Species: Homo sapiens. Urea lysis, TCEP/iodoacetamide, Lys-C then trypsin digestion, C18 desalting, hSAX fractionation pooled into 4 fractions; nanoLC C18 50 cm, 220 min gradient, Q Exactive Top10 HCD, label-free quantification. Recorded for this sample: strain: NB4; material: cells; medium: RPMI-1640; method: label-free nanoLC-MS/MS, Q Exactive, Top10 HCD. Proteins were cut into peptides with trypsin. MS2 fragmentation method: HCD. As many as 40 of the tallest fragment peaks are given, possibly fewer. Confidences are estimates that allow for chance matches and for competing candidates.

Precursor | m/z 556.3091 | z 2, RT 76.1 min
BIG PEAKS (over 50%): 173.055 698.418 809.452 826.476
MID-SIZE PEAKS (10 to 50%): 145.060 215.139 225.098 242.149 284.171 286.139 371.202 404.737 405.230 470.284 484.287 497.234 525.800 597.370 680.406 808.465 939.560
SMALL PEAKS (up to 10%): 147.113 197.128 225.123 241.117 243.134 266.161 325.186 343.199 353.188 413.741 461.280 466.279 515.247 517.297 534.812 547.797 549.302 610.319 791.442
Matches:
#1 [Carbamyl]-EIQTLLSHK	high
Monoisotopic mass: 1110.6033 Da | Share of listed intensity explained: 91% | Bond coverage: 8 of 8 | Protein match: Nucleolar protein 14 (NOP14, P78316) | Position in protein: 227-235 | Taxon: Homo sapiens | Residues the ladder does not order: none
Fragment ions: 145.060 = a(1) | 147.113 = y(1) | 173.055 = b(1) | 197.128 = int(TL-H2O) | 215.139 = int(TL) | 225.098 = int(SH) | 242.149 = int(IQ) | 266.161 = y(2)-H2O | 284.171 = y(2) | 286.139 = b(2) | 325.186 = int(IQT-H2O) | 343.199 = int(IQT) | 371.202 = y(3) | 404.737 = y(7)-H2O^2 | 405.230 = y(7)-NH3^2 | 413.741 = y(7)^2 | 461.280 = y(8)-H2O^2 | 466.279 = y(4)-H2O | 470.284 = y(8)^2 | 484.287 = y(4) | 497.234 = b(4)-H2O | 515.247 = b(4) | 547.797 = prec-NH3^2 | 597.370 = y(5) | 610.319 = b(5)-H2O | 680.406 = y(6)-H2O | 698.418 = y(6) | 808.465 = y(7)-H2O | 809.452 = y(7)-NH3 | 826.476 = y(7) | 939.560 = y(8)